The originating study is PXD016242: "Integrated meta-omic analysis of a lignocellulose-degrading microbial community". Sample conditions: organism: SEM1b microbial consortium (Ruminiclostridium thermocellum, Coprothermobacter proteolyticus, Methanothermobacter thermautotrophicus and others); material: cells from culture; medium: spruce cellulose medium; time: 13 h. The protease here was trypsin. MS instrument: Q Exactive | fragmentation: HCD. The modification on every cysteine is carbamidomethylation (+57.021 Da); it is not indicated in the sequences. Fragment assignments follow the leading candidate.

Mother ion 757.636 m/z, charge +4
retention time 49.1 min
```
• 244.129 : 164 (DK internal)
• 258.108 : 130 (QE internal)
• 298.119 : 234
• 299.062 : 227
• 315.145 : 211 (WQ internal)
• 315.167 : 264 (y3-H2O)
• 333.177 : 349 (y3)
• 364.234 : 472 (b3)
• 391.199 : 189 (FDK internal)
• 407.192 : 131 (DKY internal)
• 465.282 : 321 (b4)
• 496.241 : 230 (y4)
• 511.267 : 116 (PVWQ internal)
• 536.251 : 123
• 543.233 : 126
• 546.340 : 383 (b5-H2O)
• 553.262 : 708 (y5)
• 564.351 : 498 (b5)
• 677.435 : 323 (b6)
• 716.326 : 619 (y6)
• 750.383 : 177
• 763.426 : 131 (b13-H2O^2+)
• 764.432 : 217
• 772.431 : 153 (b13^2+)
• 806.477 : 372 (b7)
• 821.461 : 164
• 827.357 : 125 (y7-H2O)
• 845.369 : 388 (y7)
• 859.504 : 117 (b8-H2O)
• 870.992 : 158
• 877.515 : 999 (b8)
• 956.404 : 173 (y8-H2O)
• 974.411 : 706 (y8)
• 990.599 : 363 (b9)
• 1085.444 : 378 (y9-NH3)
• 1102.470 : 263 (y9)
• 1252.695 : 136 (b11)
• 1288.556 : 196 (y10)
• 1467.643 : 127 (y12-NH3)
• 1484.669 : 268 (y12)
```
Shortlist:
1. ILHTVIEAIFDKYPVWQEEYGYEGK, confident, 99%
Mods: none
Intensity explained: 88%
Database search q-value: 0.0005
From protein: DUF6985 domain-containing protein (Cthe_2046, A3DH24)
Location: 62-86
Observed mass: 3026.515 Da
Order taken from the database: I1-H3, F10-D11, K12-Y13, P14-V15, E23-K25